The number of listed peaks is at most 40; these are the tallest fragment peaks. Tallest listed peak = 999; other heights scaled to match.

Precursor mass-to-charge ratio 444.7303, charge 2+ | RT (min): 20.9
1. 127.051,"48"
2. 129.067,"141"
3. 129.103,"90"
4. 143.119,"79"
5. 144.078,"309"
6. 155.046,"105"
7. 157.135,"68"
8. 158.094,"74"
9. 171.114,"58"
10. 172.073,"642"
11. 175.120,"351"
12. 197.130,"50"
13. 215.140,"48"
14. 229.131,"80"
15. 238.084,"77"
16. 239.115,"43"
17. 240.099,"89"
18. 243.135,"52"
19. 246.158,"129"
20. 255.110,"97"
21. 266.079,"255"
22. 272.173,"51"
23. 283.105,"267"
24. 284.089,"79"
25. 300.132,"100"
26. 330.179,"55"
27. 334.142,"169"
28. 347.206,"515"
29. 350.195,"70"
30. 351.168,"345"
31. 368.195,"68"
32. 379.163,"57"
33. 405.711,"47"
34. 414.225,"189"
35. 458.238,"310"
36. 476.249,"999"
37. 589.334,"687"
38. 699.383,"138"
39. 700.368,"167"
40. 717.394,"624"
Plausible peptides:
1. (carb)-QQLETAR: 90%
Mods: carbamylation on the N-terminus; Formula: C35H61N13O14; Calculated mass: 887.4461 Da; Precursor mass error: -0.1 ppm; Intensity explained: 72%; Bond coverage: 6 of 6; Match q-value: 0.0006; Order taken from the database: none
Identified fragments:
y1: 175.120
y2: 246.158
y3: 347.206
y4: 476.249
y5: 589.334
y6: 717.394
b1: 172.073
b2: 300.132
y1-NH3: 158.094
y2-NH3: 229.131
y3-NH3: 330.179
y4-H2O: 458.238
y6-H2O: 699.383
y6-NH3: 700.368
y6-H2O^2: 350.195
b2-NH3: 283.105
a1: 144.078
internal LE-CO: 215.140
internal LE: 243.135

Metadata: Enzyme: trypsin. Instrument used: Orbitrap Exploris 480. Fragmentation used: HCD.